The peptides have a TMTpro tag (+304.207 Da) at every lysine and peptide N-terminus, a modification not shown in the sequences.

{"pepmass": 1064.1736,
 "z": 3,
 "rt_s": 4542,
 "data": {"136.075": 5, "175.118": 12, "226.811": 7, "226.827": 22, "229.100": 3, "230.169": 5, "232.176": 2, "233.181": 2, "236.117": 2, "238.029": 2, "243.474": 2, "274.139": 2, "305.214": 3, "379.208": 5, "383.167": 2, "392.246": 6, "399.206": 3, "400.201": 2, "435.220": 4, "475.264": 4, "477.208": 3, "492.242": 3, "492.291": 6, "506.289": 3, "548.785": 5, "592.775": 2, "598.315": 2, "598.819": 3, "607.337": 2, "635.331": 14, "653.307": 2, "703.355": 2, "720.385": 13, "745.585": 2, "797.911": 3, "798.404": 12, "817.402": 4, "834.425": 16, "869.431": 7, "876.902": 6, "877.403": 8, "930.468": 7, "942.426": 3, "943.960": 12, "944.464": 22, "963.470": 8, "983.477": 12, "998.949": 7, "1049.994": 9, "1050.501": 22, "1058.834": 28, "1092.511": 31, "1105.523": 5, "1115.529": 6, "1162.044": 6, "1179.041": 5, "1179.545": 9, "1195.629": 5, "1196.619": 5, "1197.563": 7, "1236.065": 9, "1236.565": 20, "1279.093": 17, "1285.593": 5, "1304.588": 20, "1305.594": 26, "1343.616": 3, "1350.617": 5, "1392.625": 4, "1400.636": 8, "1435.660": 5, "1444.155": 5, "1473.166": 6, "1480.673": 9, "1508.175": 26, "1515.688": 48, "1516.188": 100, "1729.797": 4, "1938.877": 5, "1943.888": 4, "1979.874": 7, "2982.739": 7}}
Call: SNEYANLVGGERYEPDEENPMLGFR
Estimated probability: 99%
PTMs: only the fixed ones | Formula: C132[13C]7H209N35[15N]2O47S | Error: -0.3 ppm | Bond coverage: 17 of 24 | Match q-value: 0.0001 | Measured neutral mass: 3189.499 Da | Residues whose order the peaks leave open: Y4-A5, L7-V8, G10-E11, Y13-E14, P15-D16, P20-M21, G23-F24
Marked peaks:
136.08	imm(Y)
175.12	y1
305.21	whole tag
379.21	y3
392.25	b1
399.21	internal PMLG
475.26	y4-NH3
492.29	y4
506.29	b2
607.34	a3
635.33	b3
703.36	y6-NH3
720.39	y6
797.91	b12++
817.40	y7-NH3
834.43	y7
869.43	b5
876.90	y14++
877.40	y14++ isotope
943.96	b14++
944.46	b14++ isotope
963.47	y8
983.48	b6
1049.99	b16++
1050.50	b16++ isotope
1092.51	y9
1105.52	b17-H2O++
1179.04	b18++
1179.55	b18++ isotope
1195.63	b8
1236.07	b19++
1236.57	b19++ isotope
1304.59	y11
1305.59	y11 isotope
1938.88	y16

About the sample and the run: Digestion enzyme: trypsin. Spectrometer: Orbitrap Fusion Lumos.